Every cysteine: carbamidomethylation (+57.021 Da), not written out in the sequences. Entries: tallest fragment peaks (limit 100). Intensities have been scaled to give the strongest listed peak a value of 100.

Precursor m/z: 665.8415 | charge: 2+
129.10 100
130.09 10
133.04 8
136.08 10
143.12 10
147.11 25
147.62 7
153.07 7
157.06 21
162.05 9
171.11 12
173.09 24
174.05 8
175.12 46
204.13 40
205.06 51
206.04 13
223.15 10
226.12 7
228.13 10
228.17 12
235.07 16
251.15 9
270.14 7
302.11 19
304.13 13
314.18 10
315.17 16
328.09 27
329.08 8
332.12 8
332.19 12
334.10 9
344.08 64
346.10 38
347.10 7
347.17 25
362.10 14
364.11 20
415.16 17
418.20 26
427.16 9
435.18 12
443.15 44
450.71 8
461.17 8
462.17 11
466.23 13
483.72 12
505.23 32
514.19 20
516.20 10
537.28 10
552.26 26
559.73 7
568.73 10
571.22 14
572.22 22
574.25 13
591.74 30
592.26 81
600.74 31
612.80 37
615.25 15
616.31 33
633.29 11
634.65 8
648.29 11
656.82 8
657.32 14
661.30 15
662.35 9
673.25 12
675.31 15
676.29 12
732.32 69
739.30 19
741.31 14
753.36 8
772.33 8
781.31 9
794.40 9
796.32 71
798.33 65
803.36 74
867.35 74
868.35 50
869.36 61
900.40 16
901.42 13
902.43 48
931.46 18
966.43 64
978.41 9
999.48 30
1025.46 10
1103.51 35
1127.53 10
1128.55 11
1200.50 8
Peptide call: VKGDHDTFVQGK - 99%
Formula: C58H91N17O19; Theoretical neutral mass: 1329.6677 Da; Matched intensity: 20%; Bonds covered: 9 of 11; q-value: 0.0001; Source protein: Fatty acid synthase (fasn-1, P91871); Taxon: Caenorhabditis elegans; Residues whose order the peaks leave open: G3-D4, D6-T7
Matched peaks: [(129.10, "y1-H2O"), (130.09, "y1-NH3"), (147.11, "y1"), (204.13, "y2"), (228.17, "b2"), (314.18, "y3-H2O"), (315.17, "y3-NH3"), (332.19, "y3"), (450.71, "b8 2+"), (466.23, "y8 2+"), (537.28, "b5"), (552.26, "y10 2+"), (616.31, "y11 2+"), (657.32, "prec-NH3 2+"), (662.35, "y6-NH3"), (753.36, "b7"), (794.40, "y7"), (931.46, "y8"), (999.48, "b9"), (1103.51, "y10"), (1127.53, "b10")]

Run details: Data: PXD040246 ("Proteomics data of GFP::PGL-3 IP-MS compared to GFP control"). Sample from Caenorhabditis elegans. Immunoprecipitation-mass spectrometry was used to identify protein components of PGL granules in heat-stressed Caenorhabditis elegans embryos. GFP::PGL-3 was pulled down with GFP-Trap beads from extracts of embryos grown at 26 °C and compared with a GFP-only control pull-down. Sample conditions: material: embryos; treatment: heat stress (26 °C); extract: GFP-Trap immunoprecipitation. The enzyme used for digestion was trypsin. The spectra come from Orbitrap Exploris 480, and fragmentation was by HCD.